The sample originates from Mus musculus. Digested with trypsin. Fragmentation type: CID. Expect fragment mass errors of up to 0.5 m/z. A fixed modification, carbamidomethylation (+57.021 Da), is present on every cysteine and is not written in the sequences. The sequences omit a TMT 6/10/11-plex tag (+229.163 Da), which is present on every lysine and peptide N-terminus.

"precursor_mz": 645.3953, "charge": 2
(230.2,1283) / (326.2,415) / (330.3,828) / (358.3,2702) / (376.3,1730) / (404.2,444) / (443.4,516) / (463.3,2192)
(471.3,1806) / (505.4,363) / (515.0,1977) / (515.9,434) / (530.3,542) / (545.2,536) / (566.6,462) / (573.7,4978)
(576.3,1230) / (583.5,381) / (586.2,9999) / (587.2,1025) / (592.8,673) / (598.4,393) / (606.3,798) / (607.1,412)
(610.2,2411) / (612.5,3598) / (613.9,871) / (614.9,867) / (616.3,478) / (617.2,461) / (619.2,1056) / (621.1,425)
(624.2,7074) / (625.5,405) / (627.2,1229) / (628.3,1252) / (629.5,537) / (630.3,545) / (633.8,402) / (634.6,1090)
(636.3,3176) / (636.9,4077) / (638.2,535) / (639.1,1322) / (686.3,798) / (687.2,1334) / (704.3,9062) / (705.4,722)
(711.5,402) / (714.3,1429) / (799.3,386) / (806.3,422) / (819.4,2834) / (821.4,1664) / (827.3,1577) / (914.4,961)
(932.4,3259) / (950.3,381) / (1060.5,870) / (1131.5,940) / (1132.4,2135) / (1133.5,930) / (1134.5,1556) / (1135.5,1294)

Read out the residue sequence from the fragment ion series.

Precursor m/z 645.3953 at 2+ works out to 1288.776 Da neutral mass.

y series from the C-terminal end, starting value H2O + H+ (19.018):
y1 376.3: +357.3 = K(+229.16)
y2 463.3: +87.0 = S
y3 576.3: +113.0 = L/I
y4 704.3: +128.0 = Q
y5 819.4: +115.1 = D
y6 932.4: +113.0 = L/I
The gap from the last y ion to the whole peptide (MH+) is 357.4, which corresponds to Q with the terminal +229.16

b ions in order from the N-terminus, measured from a proton (1.007):
b2 471.3: +470.3 = maybe L/I + Q, after taking off the terminal +229.16; order not shown
b3 586.2: +114.9 = D
b4 714.3: +128.1 = Q
b5 827.3: +113.0 = L/I
b6 914.4: +87.1 = S
Last b ion to whole peptide (MH+, less water): 357.4 = K(+229.16)

Matched to QIDQLSK, 1288.776 Da calc. The masses do not tell L from I, so that choice is not read from the ladders.

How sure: confident
Fragment annotation: 376.3 y1; 463.3 y2; 576.3 y3; 704.3 y4; 819.4 y5; 932.4 y6; 471.3 b2; 586.2 b3; 714.3 b4; 827.3 b5; 914.4 b6; 330.3 a1; 443.4 a2; 799.3 a5; 358.3 b1 or y1-H2O; 636.3 p-H2O++; 587.2 b3 isotope; 705.4 y4 isotope